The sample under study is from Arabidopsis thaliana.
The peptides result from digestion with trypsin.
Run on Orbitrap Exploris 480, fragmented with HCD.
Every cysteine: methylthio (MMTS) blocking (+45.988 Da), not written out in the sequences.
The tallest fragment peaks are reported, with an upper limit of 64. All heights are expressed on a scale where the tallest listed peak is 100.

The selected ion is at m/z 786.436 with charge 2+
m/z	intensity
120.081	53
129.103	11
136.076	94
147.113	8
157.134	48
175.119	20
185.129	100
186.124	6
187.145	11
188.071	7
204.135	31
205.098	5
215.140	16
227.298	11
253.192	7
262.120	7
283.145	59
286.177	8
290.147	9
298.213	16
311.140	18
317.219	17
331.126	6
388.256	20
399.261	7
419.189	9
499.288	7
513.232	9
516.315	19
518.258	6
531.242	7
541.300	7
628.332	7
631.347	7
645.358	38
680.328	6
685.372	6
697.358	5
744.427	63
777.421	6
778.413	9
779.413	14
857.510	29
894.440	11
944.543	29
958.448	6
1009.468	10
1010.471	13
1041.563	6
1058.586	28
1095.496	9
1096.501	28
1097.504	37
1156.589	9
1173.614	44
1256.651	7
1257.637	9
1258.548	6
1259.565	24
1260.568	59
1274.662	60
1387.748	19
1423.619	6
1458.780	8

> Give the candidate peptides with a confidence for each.
IALTDNSIVEQALGK (99%)

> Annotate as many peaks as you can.
ion	m/z
y1	147.113
y2	204.135
y3	317.219
y4	388.256
y5	516.315
y6	645.358
y7	744.427
y8	857.510
y9	944.543
y10	1058.586
y11	1173.614
y12	1274.662
y13	1387.748
y14	1458.780
b2	185.129
b3	298.213
b4	399.261
b6	628.332
y1-H2O	129.103
y2-H2O	186.124
y5-NH3	499.288
y10-NH3	1041.563
y11-NH3	1156.589
y12-H2O	1256.651
y12-NH3	1257.637
y13-H2O++	685.372
b7-H2O	697.358
a2	157.134
int. LT-CO	187.145
int. LT	215.140
int. ALT	286.177
int. TDN	331.126

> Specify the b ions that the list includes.
b2, b3, b4 and b6.

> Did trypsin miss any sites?
None present.

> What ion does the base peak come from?
m/z 185.129: b2, the first 2 residues (IA), charge 1+.